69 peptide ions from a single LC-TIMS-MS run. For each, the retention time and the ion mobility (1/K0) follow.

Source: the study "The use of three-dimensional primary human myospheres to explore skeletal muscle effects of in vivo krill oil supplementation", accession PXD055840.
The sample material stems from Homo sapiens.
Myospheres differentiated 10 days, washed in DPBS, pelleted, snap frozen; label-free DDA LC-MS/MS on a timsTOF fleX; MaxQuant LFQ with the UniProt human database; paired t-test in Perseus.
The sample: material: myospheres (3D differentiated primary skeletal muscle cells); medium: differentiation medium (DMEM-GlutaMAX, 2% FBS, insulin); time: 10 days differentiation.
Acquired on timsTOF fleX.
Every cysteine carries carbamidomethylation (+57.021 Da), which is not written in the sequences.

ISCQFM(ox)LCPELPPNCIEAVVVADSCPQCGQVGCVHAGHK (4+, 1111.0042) RT 35.2 min; 1/K0 = 1.129
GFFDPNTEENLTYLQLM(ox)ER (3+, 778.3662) RT 36.7 min; 1/K0 = 0.990
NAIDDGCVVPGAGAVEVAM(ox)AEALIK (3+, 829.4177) RT 38.3 min; 1/K0 = 1.104
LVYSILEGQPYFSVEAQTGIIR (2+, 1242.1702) RT 40.6 min; 1/K0 = 1.263
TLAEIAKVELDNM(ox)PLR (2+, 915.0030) RT 30.8 min; 1/K0 = 1.147
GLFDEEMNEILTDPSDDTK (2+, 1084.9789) RT 38.5 min; 1/K0 = 1.185
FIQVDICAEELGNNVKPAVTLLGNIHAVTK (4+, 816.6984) RT 38.6 min; 1/K0 = 1.048
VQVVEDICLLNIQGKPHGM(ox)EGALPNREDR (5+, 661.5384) RT 27.9 min; 1/K0 = 0.897
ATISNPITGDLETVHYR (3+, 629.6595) RT 28.2 min; 1/K0 = 0.864
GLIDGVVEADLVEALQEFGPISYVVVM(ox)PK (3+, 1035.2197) RT 42.2 min; 1/K0 = 1.217
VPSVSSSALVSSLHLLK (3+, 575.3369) RT 34.4 min; 1/K0 = 0.882
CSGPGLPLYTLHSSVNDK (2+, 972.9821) RT 26.8 min; 1/K0 = 1.132
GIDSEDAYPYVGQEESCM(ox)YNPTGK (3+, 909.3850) RT 25.9 min; 1/K0 = 0.945
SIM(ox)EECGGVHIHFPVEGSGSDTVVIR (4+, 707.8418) RT 29.3 min; 1/K0 = 0.958
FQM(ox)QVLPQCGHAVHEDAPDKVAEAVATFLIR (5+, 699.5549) RT 38.2 min; 1/K0 = 0.922
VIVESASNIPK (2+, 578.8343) RT 18.6 min; 1/K0 = 0.918
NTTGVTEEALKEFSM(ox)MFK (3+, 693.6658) RT 40.9 min; 1/K0 = 0.949
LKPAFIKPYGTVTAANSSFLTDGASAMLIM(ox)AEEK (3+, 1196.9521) RT 36.2 min; 1/K0 = 1.217
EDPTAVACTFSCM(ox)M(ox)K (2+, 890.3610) RT 23.0 min; 1/K0 = 1.048
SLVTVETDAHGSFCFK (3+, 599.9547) RT 27.8 min; 1/K0 = 0.900
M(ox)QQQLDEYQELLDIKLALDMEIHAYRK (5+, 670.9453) RT 39.3 min; 1/K0 = 0.864
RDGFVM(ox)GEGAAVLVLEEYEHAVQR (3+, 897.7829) RT 38.3 min; 1/K0 = 1.132
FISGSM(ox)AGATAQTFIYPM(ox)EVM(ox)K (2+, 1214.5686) RT 30.5 min; 1/K0 = 1.263
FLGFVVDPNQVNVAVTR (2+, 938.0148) RT 37.3 min; 1/K0 = 1.134
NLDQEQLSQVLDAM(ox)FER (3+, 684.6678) RT 35.9 min; 1/K0 = 0.926
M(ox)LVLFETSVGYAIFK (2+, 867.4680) RT 41.7 min; 1/K0 = 1.101
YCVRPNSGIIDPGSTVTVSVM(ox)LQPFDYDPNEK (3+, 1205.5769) RT 34.9 min; 1/K0 = 1.101
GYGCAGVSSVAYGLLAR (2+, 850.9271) RT 33.8 min; 1/K0 = 1.065
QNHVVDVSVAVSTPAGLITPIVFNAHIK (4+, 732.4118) RT 37.5 min; 1/K0 = 1.012
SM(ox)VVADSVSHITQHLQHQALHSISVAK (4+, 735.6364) RT 28.3 min; 1/K0 = 0.930
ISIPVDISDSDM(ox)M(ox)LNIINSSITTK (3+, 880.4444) RT 37.7 min; 1/K0 = 0.976
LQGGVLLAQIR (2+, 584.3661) RT 30.5 min; 1/K0 = 0.894
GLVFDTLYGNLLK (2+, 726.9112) RT 40.8 min; 1/K0 = 1.008
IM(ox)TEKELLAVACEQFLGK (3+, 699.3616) RT 35.5 min; 1/K0 = 0.942
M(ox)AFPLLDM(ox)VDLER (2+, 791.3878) RT 36.8 min; 1/K0 = 1.023
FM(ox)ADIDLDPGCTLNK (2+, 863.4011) RT 30.2 min; 1/K0 = 1.062
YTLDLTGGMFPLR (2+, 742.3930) RT 39.1 min; 1/K0 = 0.991
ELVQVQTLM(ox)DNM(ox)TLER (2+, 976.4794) RT 27.4 min; 1/K0 = 1.141
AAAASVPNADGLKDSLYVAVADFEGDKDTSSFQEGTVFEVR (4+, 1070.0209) RT 41.3 min; 1/K0 = 1.028
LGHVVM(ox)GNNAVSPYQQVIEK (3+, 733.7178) RT 22.1 min; 1/K0 = 0.875
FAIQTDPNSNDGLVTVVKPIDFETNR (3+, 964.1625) RT 34.4 min; 1/K0 = 1.010
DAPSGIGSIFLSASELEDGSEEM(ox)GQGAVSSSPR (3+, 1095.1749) RT 40.5 min; 1/K0 = 1.114
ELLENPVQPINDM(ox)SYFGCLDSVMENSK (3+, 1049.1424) RT 39.7 min; 1/K0 = 1.057
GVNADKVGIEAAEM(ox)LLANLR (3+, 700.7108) RT 41.8 min; 1/K0 = 0.963
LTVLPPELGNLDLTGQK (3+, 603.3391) RT 37.9 min; 1/K0 = 0.870
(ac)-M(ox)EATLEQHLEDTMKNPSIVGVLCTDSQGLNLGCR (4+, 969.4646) RT 39.1 min; 1/K0 = 1.141
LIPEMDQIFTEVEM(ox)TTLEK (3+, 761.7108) RT 42.0 min; 1/K0 = 0.939
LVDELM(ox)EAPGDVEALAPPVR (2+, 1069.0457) RT 33.6 min; 1/K0 = 1.216
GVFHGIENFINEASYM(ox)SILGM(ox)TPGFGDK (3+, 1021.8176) RT 41.2 min; 1/K0 = 1.073
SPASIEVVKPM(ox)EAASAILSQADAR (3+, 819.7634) RT 32.0 min; 1/K0 = 1.083
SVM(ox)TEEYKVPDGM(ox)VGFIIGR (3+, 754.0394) RT 30.7 min; 1/K0 = 0.888
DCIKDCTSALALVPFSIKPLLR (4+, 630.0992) RT 39.4 min; 1/K0 = 0.928
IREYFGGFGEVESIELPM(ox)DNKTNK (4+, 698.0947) RT 31.4 min; 1/K0 = 0.921
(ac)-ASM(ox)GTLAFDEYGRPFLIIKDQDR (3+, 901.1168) RT 36.3 min; 1/K0 = 1.032
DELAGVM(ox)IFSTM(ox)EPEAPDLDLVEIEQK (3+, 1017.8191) RT 41.3 min; 1/K0 = 1.041
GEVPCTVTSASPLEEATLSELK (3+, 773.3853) RT 34.5 min; 1/K0 = 0.981
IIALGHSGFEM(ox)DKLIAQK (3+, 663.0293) RT 24.3 min; 1/K0 = 0.910
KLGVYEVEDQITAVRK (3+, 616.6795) RT 24.5 min; 1/K0 = 0.861
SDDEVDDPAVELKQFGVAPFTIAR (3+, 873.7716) RT 38.2 min; 1/K0 = 0.950
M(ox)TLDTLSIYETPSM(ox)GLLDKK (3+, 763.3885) RT 31.3 min; 1/K0 = 0.985
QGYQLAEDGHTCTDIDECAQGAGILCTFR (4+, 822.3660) RT 31.8 min; 1/K0 = 0.997
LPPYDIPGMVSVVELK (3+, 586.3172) RT 39.7 min; 1/K0 = 0.854
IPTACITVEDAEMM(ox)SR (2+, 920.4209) RT 26.6 min; 1/K0 = 1.103
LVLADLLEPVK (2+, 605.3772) RT 39.2 min; 1/K0 = 0.914
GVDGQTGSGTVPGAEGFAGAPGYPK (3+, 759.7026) RT 25.5 min; 1/K0 = 1.015
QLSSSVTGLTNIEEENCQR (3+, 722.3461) RT 26.2 min; 1/K0 = 0.909
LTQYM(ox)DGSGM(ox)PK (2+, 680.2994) RT 8.9 min; 1/K0 = 0.918
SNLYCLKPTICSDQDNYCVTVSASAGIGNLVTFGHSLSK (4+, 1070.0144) RT 36.7 min; 1/K0 = 1.179
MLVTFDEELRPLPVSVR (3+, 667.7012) RT 34.8 min; 1/K0 = 0.896